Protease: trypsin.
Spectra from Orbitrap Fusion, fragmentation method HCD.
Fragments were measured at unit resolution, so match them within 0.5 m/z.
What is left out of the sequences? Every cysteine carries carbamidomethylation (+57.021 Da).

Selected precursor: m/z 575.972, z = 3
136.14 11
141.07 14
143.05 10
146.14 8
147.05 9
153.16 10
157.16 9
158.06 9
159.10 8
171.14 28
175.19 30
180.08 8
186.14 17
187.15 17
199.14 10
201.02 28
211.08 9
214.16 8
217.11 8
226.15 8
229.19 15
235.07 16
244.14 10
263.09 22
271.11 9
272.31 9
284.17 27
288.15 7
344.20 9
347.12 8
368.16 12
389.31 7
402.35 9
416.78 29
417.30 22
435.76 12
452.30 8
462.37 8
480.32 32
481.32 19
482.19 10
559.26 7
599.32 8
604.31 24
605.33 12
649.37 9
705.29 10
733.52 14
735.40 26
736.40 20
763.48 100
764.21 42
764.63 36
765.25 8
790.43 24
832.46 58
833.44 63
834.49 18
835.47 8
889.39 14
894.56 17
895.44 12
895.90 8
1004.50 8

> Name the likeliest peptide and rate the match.
  RPLLPADMPMSDKVR - 0.99

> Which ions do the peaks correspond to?
157.16,y1-18
175.19,y1
226.15,a2
402.35,y3
416.78,y7^2
462.37,b4-18
480.32,b4
604.31,y5
735.40,y6
763.48,b7
832.46,y7
894.56,b8
895.44,b8 iso1

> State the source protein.
phosphoenolpyruvate carboxylase (AB1Y20_013305, A0AB34IN59), residues 497 to 511.

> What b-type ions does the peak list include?
b4, b7 and b8.

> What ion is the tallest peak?
It is b7 at m/z 763.48: the first 7 residues (RPLLPAD), charge 1+.

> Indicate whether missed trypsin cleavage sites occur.
1 left uncut: after K13.